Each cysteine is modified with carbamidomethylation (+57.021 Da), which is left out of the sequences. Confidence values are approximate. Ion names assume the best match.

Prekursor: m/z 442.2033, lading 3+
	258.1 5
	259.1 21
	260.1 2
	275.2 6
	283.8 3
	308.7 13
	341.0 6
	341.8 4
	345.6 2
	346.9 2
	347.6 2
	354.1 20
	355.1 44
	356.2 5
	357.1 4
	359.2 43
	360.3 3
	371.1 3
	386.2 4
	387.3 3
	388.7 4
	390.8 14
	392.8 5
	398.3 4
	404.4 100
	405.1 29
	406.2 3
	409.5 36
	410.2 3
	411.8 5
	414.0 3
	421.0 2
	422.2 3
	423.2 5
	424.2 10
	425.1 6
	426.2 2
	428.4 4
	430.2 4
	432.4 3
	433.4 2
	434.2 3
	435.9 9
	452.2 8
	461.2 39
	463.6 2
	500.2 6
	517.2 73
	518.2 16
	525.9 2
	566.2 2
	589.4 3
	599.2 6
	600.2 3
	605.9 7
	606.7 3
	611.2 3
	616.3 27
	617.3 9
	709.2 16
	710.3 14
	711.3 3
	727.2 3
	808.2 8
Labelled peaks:
| m/z | ion |
|---|---|
| 259.1 | y4++ |
| 308.7 | y5++ |
| 354.1 | b4-H3PO4 |
| 355.1 | b6++ |
| 386.2 | y3-H2O |
| 404.4 | b7++ or y3 |
| 409.5 | p-H3PO4+++ |
| 424.2 | a4 |
| 461.2 | b8++ |
| 500.2 | y4-NH3 |
| 517.2 | y4 |
| 518.2 | y4 M+1 |
| 611.2 | b6-H3PO4 |
| 616.3 | y5 |
| 617.3 | y5 M+1 |
| 709.2 | b6 |
| 808.2 | b7 |
Rank 1: GNS(+79.97)LPCVLEQK - very strong
Molecular formula: C52H90N15O21PS | Theoretical neutral mass: 1323.5894 Da | Matched intensity: 63% | Cleavages seen: 3 of 10 | Measured neutral mass: 1323.588 Da | Residues the ladder does not order: G1-C6, E9-K11

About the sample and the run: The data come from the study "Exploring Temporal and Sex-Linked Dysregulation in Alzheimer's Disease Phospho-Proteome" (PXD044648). Sample origin: Mus musculus. Peptides were produced with trypsin as the protease. Fragmentation by CID; spectra measured on LTQ Orbitrap Elite. Fragments were measured at unit resolution, so match them within 0.5 m/z.